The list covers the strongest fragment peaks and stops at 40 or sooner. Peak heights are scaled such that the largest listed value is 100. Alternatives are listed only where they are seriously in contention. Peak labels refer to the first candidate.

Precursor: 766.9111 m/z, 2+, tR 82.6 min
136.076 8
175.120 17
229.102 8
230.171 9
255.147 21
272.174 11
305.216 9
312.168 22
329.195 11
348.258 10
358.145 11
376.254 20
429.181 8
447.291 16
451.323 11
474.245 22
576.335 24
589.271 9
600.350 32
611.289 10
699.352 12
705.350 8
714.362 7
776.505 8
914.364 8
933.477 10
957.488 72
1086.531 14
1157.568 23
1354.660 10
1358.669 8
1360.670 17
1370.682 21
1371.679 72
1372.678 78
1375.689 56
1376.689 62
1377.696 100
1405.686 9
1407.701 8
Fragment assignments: 175.120 = y1, 272.174 = y2, 329.195 = y3, 600.350 = y6, 957.488 = y9, 1086.531 = y10, 1157.568 = y11, 376.254 = b1, 447.291 = b2, 576.335 = b3, 933.477 = b6, 255.147 = y2-17, 312.168 = y3-17, 348.258 = a1, 358.145 = int(EPM), 429.181 = int(AEPM), 305.216 = whole tag
Proposed peptides:
#1 [+304.2071]-AAEPMEASLGPR	99%
Chemical formula: C59[13C]7H110N16[15N]2O21S
Precursor mass error: +5.7 ppm
Bonds covered: 7 of 11
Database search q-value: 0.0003
Protein: Thioredoxin domain-containing protein 15 (Txndc15, Q6P6J9)
Position in protein: 62-73
Protein's organism: Mus musculus
Order not fixed by the main ion series: P4-E6, A7-L9

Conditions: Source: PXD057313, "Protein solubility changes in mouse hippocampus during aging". Sampled organism(s): Mus musculus. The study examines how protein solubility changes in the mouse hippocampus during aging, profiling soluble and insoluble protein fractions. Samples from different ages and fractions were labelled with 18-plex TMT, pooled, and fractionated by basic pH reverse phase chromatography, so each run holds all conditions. The sample: run type: fraction series; material: hippocampus; fraction: 27. Digestion protease: trypsin. Acquisition: HCD on Orbitrap Exploris 480.